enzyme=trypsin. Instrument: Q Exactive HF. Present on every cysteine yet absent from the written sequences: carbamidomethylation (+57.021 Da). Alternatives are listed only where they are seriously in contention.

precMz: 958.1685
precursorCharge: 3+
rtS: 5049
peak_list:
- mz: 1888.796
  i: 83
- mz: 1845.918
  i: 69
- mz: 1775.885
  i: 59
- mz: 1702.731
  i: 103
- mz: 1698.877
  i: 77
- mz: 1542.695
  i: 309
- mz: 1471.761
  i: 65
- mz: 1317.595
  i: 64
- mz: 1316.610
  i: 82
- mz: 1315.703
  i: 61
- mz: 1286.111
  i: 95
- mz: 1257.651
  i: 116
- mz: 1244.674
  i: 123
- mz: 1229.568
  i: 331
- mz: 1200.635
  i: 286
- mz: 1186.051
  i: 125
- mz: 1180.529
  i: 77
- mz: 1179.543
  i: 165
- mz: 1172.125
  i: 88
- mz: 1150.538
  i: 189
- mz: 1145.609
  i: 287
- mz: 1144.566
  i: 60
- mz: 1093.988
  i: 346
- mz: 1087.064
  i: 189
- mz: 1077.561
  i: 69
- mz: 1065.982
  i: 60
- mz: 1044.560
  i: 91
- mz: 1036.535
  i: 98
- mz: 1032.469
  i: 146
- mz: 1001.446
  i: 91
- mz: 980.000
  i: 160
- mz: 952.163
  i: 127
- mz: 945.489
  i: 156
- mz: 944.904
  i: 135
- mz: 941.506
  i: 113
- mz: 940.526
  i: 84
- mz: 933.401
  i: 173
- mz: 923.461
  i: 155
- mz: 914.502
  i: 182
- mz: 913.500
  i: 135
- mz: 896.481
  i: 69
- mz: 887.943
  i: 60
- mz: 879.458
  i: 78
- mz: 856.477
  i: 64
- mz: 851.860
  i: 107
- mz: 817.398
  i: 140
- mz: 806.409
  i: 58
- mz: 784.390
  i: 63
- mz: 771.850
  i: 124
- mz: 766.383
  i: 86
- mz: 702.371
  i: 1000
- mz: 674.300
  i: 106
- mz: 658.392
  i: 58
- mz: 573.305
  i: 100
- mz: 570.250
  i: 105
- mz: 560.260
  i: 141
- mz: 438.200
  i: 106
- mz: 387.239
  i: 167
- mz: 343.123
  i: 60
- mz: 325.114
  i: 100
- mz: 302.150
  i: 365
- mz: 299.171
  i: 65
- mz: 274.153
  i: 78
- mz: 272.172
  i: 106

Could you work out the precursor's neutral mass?
2871.484 Da = 3 × (m/z − 1.00728).

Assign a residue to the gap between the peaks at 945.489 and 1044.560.
Between the peaks lies a gap of 99.071, matching valine (V), for which the residue mass is 99.068.

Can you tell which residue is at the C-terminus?
Arginine, R.

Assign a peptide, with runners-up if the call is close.
QGSSLGGLTLLAEDTNAVTVKDPWFPR
How sure: firm, 99%
Alternatives: none

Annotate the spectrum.
272.172 is y2 | 343.123 is b4-NH3 | 570.250 is b7-NH3 | 573.305 is y9^2+ | 702.371 is y5 | 784.390 is b9-NH3 | 817.398 is y6 | 887.943 is y15^2+ | 896.481 is b10-H2O | 914.502 is b10 | 923.461 is y16^2+ | 945.489 is y7 | 952.163 is prec-H2O^3+ | 980.000 is y17^2+ | 1036.535 is y18^2+ | 1044.560 is y8 | 1077.561 is b22-NH3^2+ | 1087.064 is y19^2+ | 1145.609 is y9 | 1172.125 is y21^2+ | 1200.635 is y22^2+ | 1244.674 is y10 | 1315.703 is y11 | 1845.918 is y16
Further peaks fit a co-eluting peptide: GPFISALGQIWCPEHFVCVNPQCR, 3+, precursor 958.12. Ions: 302.150 is b3 | 560.260 is y4 | 674.300 is y5 | 933.401 is y7 | 1032.469 is y8 | 1179.543 is y9 | 1542.695 is y12 | 1702.731 is y13 | 1888.796 is y14